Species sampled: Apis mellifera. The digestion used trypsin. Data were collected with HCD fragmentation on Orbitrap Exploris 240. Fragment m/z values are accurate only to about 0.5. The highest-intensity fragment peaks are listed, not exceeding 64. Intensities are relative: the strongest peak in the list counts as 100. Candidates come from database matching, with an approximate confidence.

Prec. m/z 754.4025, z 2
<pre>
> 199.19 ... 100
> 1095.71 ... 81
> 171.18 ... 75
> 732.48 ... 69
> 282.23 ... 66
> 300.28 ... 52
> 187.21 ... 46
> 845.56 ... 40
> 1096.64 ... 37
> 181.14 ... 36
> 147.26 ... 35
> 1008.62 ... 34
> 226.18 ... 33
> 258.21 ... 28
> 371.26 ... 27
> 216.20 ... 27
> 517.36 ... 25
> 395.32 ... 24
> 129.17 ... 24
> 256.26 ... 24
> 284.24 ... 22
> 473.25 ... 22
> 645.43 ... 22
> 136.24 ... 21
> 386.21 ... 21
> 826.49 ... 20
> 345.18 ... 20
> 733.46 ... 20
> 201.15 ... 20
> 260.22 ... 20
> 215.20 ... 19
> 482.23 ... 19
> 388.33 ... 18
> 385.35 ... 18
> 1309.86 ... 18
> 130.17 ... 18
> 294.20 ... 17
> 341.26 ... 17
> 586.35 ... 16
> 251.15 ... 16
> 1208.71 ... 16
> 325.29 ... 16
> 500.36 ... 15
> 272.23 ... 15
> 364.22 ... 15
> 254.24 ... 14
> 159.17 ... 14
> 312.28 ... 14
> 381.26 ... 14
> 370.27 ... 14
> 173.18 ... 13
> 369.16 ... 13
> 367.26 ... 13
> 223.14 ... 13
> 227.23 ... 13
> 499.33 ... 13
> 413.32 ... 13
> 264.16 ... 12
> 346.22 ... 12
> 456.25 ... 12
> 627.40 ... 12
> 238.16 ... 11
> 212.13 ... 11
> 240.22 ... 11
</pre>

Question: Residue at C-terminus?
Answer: Lysine, symbol K.

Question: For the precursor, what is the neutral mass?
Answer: Applying (m/z − 1.00728) × 2 yields 1506.790 Da.

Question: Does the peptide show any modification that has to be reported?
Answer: No reportable modification.

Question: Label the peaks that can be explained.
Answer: 147.26 is y1+, 260.22 is y2+, 388.33 is y3+, 517.36 is y4+, 645.43 is y5+, 732.48 is y6+, 845.56 is y7+, 1008.62 is y8+, 1095.71 is y9+, 1208.71 is y10+, 1309.86 is y11+, 199.19 is b2+, 300.28 is b3+, 413.32 is b4+, 500.36 is b5+, 129.17 is y1-H2O+, 370.27 is y3-H2O+, 371.26 is y3-NH3+, 499.33 is y4-H2O+, 627.40 is y5-H2O+, 181.14 is b2-H2O+, 282.23 is b3-H2O+, 395.32 is b4-H2O+, 171.18 is a2+, 272.23 is a3+, 385.35 is a4+, 136.24 is Y immonium, 733.46 is y6+ iso1, 1096.64 is y9+ iso1

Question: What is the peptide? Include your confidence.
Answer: TPTISYISQEQIK - very high, 99%

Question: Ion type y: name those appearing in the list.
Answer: y1, y2, y3, y4, y5, y6, y7, y8, y9, y10 and y11.

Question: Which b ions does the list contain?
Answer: b2, b3, b4 and b5.